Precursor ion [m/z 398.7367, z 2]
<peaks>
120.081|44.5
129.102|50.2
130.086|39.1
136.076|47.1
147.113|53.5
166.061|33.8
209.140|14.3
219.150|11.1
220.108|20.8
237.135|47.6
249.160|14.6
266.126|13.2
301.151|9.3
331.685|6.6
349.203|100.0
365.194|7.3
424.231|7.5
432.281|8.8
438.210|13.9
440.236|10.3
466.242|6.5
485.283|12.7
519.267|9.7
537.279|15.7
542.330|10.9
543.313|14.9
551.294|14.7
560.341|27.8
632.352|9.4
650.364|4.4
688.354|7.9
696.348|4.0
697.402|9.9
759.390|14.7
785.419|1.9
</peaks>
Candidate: VHQTAIK
How sure: high
PTMs: none
Molecular formula: C35H61N11O10
Error: -1.8 ppm
Matched intensity: 65%
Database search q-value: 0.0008
Peptide ends: one end was not made by the enzyme
Peak assignments: [(147.113, "y(1) +K"), (432.281, "y(4) +TAI"), (560.341, "y(5) +Q"), (697.402, "y(6) +H"), (349.203, "y(6)++"), (237.135, "b(2) +VH"), (365.194, "b(3) +Q"), (466.242, "b(4) +T"), (537.279, "b(5) +A"), (650.364, "b(6) +I"), (129.102, "y(1)-H2O"), (130.086, "y(1)-NH3"), (542.330, "y(5)-H2O"), (543.313, "y(5)-NH3"), (519.267, "b(5)-H2O"), (632.352, "b(6)-H2O"), (209.140, "a(2)"), (266.126, "internal HQ"), (301.151, "internal QTA"), (438.210, "internal HQTA")]

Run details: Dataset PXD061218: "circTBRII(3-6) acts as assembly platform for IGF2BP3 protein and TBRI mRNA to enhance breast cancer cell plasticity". The biological source of the sample is Homo sapiens. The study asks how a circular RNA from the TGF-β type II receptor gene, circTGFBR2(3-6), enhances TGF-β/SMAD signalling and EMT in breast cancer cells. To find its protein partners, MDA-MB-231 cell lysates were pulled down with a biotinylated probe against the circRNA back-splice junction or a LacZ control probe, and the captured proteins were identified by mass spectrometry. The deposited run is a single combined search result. Recorded for this sample: strain: MDA-MB-231; material: cell lysate; extract: RNA pull-down with biotinylated antisense probe, on-bead tryptic digest. Enzyme: trypsin. Spectra were acquired by HCD fragmentation; the instrument was Orbitrap Exploris 480.